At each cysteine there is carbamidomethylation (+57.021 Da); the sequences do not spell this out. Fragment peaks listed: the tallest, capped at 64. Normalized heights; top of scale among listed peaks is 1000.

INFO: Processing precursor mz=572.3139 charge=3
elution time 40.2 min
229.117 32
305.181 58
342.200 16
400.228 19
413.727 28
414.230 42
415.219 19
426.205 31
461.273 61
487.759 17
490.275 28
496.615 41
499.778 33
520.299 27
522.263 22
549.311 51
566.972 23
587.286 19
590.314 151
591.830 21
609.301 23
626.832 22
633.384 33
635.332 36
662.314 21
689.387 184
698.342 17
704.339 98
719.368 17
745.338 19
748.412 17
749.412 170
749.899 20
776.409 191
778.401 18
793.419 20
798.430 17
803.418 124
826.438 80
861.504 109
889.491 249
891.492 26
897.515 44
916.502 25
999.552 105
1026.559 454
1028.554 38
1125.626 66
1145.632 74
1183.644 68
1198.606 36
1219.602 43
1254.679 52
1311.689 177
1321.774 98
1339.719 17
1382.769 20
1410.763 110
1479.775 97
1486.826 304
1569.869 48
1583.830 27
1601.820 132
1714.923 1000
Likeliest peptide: IDFRPFIHVEGVSAK
Match probability: 0.99
Lower-ranked matches: none
Mods: none; Monoisotopic mass: 1713.9202 Da; Mass error: -0.2 ppm; Intensity explained: 69%; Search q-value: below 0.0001; Residues whose order the peaks leave open: F3-R4, P5-F6, S13-K15
Interpreted peaks: 229.117: b(2)+, 305.181: y(3)+, 413.727: y(8)++, 461.273: y(5)+, 590.314: y(6)+, 689.387: y(7)+, 748.412: a(6)+, 776.409: b(6)+, 826.438: y(8)+, 861.504: a(7)+, 889.491: b(7)+, 1026.559: b(8)+, 1125.626: b(9)+, 1183.644: y(11)+, 1254.679: b(10)+, 1311.689: b(11)+, 1382.769: a(12)+, 1410.763: b(12)+, 1479.775: b(13)-H2O+, 1486.826: y(13)+, 1583.830: y(14)-H2O+, 1601.820: y(14)+, 1714.923: precursor+

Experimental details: Organism(s): Flavobacterium johnsoniae. Protease used: trypsin. The mass spectrometer used for acquisition was timsTOF Pro.